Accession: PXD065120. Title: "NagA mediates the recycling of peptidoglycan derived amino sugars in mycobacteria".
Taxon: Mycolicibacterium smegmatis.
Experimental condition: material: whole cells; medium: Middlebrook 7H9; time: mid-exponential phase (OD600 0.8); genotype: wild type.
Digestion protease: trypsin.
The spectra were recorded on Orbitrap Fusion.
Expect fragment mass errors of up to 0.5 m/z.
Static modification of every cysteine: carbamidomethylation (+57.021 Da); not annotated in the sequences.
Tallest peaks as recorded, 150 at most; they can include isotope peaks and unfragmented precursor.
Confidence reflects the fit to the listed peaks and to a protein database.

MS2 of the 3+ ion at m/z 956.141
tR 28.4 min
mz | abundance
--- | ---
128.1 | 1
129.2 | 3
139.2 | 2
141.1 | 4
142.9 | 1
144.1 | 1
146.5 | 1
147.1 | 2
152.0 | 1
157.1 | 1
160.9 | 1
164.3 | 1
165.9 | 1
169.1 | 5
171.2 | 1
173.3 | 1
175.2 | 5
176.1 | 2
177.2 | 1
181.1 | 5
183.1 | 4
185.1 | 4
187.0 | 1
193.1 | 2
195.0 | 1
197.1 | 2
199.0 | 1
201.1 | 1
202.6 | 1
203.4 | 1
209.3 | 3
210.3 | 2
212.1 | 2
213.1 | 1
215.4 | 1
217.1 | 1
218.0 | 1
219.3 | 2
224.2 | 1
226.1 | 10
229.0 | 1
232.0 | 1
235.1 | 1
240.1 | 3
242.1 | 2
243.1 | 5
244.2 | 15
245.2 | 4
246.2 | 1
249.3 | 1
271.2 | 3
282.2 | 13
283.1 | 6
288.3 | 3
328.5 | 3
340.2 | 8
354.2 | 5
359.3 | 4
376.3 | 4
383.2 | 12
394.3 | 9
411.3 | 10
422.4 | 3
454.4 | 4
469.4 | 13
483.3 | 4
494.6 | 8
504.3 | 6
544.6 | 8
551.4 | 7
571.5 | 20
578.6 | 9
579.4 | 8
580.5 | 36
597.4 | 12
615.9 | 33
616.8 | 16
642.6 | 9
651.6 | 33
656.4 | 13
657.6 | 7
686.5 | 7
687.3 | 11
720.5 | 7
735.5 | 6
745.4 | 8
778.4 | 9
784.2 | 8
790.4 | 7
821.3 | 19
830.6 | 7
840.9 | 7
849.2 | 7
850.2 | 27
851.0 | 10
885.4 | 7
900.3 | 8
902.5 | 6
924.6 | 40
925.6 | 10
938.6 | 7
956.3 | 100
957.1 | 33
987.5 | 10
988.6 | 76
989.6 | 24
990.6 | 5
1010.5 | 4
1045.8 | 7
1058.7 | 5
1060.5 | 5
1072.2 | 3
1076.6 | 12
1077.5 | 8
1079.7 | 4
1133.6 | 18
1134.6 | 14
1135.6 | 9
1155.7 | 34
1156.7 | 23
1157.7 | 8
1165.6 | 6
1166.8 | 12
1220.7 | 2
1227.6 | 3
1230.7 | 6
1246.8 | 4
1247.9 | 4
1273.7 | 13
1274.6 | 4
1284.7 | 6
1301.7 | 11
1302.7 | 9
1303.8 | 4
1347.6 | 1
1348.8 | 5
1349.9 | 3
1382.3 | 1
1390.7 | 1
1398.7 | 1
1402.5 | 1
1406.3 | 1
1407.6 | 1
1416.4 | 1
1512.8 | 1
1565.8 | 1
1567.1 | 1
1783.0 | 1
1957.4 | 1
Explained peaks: 580.5 [b11^2] | 1155.7 [y11] | 651.6 [b13^2] | 615.9 [b12^2] | 850.2 [b8] | 1156.7 [y11 13C] | 571.5 [b18^3 or b11-H2O^2] | 821.3 [b17^2] | 244.2 [y2] | 1273.7 [a13] | 656.4 [b6] | 469.4 [y4] | 597.4 [y5] | 1301.7 [b13] | 987.5 [y9 or b9] | 226.1 [y2-H2O] | 578.6 [y11^2] | 1302.7 [b13 13C] | 642.6 [y13^2 or b13-H2O^2] | 579.4 [y5-H2O] | 494.6 [b9^2 or y9^2] | 900.3 [y8] | 1230.7 [b12] | 1284.7 [b13-NH3] | 354.2 [y3-H2O] | 1060.5 [a10] | 1058.7 [y10] | 183.1 [b2-H2O] | 129.2 [y1-H2O] | 147.1 [y1]
Sequences that fit:
  [Acetyl]-SAPTTRPPHTAAAPANGAPASTSDQPQPK (firm)
PTMs: acetylation on the N-terminus; Elemental formula: C121H192N38O43; Intensity explained: 35%; Bond coverage: 13 of 28; Taxon: Mycolicibacterium smegmatis; Neutral mass: 2865.401 Da; Residues the ladder does not order: S1-R6, H9-A11, P14-G17, A20-S21, T22-D24, P26-Q27